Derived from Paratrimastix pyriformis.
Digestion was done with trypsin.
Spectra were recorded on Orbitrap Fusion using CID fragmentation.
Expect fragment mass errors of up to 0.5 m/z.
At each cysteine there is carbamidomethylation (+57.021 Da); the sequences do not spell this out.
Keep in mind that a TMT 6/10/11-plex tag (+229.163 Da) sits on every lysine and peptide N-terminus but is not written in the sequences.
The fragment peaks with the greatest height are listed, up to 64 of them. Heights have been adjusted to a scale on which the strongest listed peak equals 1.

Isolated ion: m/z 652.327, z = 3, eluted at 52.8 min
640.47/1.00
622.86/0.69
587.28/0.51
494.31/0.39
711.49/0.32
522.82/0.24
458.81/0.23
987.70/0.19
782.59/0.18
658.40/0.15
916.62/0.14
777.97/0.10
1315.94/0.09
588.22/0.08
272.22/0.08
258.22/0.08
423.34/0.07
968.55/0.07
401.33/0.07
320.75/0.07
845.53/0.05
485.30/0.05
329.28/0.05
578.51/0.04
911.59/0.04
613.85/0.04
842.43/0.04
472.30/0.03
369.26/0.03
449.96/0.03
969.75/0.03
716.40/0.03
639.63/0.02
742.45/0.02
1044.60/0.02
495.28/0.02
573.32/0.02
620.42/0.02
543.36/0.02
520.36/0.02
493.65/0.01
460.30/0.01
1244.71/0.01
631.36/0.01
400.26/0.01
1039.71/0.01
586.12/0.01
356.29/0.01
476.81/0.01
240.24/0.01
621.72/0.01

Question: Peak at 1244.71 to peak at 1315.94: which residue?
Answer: The gap is 71.23, which matches alanine (A), residue mass 71.04.

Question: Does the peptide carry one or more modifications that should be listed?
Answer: No, none.

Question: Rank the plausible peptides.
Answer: TEQQEAAGEAAPAAEPR (prob. 99%)

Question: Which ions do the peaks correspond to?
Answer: y(6) (640.47) | b(10)(2+) (622.86) | b(9)(2+) (587.28) | b(7)(2+) (494.31) | y(7) (711.49) | b(8)(2+) (522.82) | b(6)(2+) (458.81) | b(7) (987.70) | y(8) (782.59) | b(11)(2+) (658.40) | b(6) (916.62) | b(14)(2+) (777.97) | b(11) (1315.94) | b(5)(2+) (423.34) | y(10) (968.55) | y(3) (401.33) | y(6)(2+) (320.75) | b(5) (845.53) | b(9)-H2O(2+) (578.51) | y(9) (911.59) | b(10)-H2O(2+) (613.85) | b(15)(2+) (842.43) | y(4) (472.30) | b(4) (716.40) | b(13)(2+) (742.45) | b(8) (1044.60) | y(5) (543.36) | b(10) (1244.71) | y(11) (1039.71)

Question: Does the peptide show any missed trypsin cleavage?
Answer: No.

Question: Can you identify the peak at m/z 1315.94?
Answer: m/z 1315.94: b(11), the first 11 residues (TEQQEAAGEAA), charge 1+.